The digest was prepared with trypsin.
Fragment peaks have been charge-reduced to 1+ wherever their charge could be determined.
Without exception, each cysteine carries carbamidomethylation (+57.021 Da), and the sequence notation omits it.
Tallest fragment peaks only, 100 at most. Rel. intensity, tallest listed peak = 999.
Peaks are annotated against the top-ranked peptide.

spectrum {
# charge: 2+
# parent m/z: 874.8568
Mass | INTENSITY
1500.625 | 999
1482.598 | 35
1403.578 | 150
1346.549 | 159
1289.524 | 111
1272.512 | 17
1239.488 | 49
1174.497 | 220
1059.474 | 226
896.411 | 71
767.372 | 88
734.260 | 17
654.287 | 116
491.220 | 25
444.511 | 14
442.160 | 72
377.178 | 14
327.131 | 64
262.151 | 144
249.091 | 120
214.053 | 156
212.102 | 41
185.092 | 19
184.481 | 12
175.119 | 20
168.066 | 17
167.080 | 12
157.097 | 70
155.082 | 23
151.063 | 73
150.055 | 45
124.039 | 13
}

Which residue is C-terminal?
R, arginine.

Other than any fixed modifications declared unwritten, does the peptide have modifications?
Yes, this peptide carries oxidation on M2 and deamidation on N6.

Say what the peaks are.
y1 +R (175.119), y2 +S (262.151), y3 +D (377.178), y4 +N (491.220), y5 +Y (654.287), y6 +L (767.372), y7 +E (896.411), y8 +Y (1059.474), y9 +D (1174.497), y10 +N(+0.98) (1289.524), y11 +G (1346.549), y12 +G (1403.578), y13 +P (1500.625), b2 +TM(+15.99) (249.091), y10-NH3 (1272.512), b2-CH4SO (185.092), internal-PG (155.082), internal-PGG (212.102), internal-PGGN(+0.98) (327.131), internal-PGGN(+0.98)D (442.160)

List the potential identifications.
1. TM(+15.99)PGGN(+0.98)DYELYNDSR, secure

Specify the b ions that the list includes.
b2.